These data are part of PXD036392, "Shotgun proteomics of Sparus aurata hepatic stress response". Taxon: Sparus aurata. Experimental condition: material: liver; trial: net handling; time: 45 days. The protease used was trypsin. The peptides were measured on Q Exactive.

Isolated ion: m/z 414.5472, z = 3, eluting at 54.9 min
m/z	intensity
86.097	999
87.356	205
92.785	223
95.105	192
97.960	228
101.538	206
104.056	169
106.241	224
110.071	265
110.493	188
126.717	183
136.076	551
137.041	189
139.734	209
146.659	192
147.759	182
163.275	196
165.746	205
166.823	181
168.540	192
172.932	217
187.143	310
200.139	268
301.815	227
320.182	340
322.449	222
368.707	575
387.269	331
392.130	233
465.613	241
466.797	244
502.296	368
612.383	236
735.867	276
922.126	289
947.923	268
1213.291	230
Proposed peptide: NLDYPHDVLR
P(correct): 90%
Modified residues: none | Bonds covered: 4 of 9 | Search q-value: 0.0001 | Neutral mass: 1240.620 Da
Assignments: y(3) +VLR (387.27) | y(4) +D (502.30) | y(5)^2 +H (320.18) | y(6)^2 +P (368.71) | a(2) (200.14) | L/I immonium (86.10) | H immonium (110.07) | Y immonium (136.08)